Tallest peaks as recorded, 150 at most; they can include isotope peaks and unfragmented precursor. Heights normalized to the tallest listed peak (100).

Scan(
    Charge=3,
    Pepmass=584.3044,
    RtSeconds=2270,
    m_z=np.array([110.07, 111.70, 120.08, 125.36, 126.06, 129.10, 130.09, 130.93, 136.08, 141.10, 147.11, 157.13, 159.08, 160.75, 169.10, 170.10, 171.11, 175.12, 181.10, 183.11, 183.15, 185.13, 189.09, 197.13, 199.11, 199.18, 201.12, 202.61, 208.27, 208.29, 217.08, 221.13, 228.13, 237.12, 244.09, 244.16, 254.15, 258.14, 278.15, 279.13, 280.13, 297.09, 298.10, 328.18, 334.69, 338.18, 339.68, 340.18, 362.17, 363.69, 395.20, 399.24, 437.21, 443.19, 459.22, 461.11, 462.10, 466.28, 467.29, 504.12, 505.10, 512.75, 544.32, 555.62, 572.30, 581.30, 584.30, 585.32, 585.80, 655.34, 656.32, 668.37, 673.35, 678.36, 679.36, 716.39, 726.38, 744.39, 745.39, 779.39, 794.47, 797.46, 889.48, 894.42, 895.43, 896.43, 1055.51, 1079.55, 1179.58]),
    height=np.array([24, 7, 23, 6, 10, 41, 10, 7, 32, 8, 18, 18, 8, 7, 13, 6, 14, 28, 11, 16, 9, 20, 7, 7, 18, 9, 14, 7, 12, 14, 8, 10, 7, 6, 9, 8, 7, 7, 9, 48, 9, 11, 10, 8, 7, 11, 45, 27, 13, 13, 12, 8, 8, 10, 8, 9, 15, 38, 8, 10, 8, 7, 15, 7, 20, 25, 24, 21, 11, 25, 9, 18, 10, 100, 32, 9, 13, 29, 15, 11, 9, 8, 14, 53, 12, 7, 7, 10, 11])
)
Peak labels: immonium Y at 136.08, y1+ at 175.12, b3-H2O+ at 278.15, y2+ at 338.18, y5++ at 339.68, y5++ 13C at 340.18, PTY internal at 362.17, y6-H2O++ at 395.20, b4+ at 459.22, y3+ at 466.28, b5+ at 572.30, y4+ at 581.30, b6-H2O+ at 655.34, b6+ at 673.35, y5+ at 678.36, y5+ 13C at 679.36, a7+ at 716.39, b7-H2O+ at 726.38, b7+ at 744.39, y7+ at 894.42, y10+ at 1179.58
Assignment: PPTYLTALSEPDKYR (almost certain)
Molecular formula: C80H123N19O25 | Theoretical neutral mass: 1749.8938 Da | Intensity explained: 40% | Backbone bonds with an ion: 10 of 14 | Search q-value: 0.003 | Order taken from the database: P1-Y4, S9-E10

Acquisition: Proteolysis: trypsin. Fragmentation: HCD; instrument: Q Exactive.